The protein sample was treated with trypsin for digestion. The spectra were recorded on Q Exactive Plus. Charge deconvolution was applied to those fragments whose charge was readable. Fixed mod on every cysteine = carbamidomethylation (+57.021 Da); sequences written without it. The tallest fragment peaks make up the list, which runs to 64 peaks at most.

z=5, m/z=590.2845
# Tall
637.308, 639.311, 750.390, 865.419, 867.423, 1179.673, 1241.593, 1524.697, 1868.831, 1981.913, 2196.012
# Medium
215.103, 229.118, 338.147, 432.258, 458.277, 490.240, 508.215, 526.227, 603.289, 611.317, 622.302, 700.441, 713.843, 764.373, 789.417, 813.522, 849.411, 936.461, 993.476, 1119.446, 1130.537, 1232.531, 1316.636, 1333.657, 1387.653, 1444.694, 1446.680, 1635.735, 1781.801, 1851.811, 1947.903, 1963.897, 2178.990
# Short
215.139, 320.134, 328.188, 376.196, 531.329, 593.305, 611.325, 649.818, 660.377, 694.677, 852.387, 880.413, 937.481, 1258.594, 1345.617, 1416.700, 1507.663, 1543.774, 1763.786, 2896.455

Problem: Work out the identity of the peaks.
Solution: 215.103 = int. DV, 215.139 = int. TL, 229.118 = int. LD, 320.134 = b3-H2O, 328.188 = int. LDV, 338.147 = b3, 376.196 = y3, 490.240 = y4, 508.215 = b5-H2O, 526.227 = b5, 611.317 = a6, 637.308 = y5, 639.311 = b6, 750.390 = y6, 849.411 = b8-H2O, 865.419 = y7, 867.423 = b8, 993.476 = y8, 1130.537 = y9, 1258.594 = y10, 1507.663 = y12-NH3, 1524.697 = y12, 1635.735 = y13-NH3, 1763.786 = y14-H2O, 1781.801 = y14, 1851.811 = y15-NH3, 1868.831 = y15, 1963.897 = y16-H2O, 1981.913 = y16, 2178.990 = y18-NH3, 2196.012 = y18

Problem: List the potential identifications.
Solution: EAHSTLLDVLSEQHEQHQDLFNSNR, 99%

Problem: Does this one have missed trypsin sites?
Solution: No missed cleavages.

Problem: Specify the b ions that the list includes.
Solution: b3, b5, b6 and b8.

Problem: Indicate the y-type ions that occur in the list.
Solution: y3, y4, y5, y6, y7, y8, y9, y10, y12, y14, y15, y16 and y18.

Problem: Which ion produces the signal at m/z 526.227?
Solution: Peak at m/z 526.227, assigned b5: the first 5 residues (EAHST), charge 1+.